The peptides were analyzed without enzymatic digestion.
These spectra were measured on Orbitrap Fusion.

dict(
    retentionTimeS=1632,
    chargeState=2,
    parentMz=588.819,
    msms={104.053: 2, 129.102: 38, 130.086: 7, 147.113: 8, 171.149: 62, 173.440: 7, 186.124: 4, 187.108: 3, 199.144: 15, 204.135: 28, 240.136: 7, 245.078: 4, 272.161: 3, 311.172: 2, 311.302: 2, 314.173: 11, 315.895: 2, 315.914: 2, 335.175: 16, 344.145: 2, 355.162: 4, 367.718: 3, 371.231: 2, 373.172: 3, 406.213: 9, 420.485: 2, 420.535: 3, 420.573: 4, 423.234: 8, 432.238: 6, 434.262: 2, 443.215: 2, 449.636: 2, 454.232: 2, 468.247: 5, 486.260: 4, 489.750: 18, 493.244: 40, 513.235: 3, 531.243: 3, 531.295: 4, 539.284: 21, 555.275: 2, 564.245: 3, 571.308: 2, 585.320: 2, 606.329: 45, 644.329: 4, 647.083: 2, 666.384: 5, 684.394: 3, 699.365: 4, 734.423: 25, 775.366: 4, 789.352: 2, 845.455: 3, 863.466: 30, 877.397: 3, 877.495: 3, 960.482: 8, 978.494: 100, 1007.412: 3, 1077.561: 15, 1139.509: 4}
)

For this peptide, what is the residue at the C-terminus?
K (lysine).

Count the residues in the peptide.
Peptide length = 11 residues.

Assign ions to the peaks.
147.113 y1, 204.135 y2, 335.175 y3, 406.213 y4, 493.244 y5, 606.329 y6, 734.423 y7, 367.718 y7^2+, 863.466 y8, 432.238 y8^2+, 978.494 y9, 489.750 y9^2+, 1077.561 y10, 539.284 y10^2+, 199.144 b2, 314.173 b3, 443.215 b4, 571.308 b5, 684.394 b6, 129.102 y1-18, 130.086 y1-17, 186.124 y2-18, 187.108 y2-17, 845.455 y8-18, 423.234 y8-18^2+, 960.482 y9-18, 666.384 b6-18, 171.149 a2, 245.078 int(DE), 272.161 int(ISA), 344.145 int(VDE), 355.162 int(DEK-18), 371.231 int(EKI), 373.172 int(DEK), 486.260 int(DEKI), 104.053 immonium M

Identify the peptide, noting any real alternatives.
VVDEKISAMGK
Confidence: 99%
Other candidates: none

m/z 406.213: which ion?
That peak, m/z 406.213, is y4: the last 4 residues (AMGK), charge 1+.

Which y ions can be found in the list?
y1, y2, y3, y4, y5, y6, y7, y8, y9 and y10.

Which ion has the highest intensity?
m/z 978.494 is labelled y9, which refers to the last 9 residues (DEKISAMGK), charge 1+.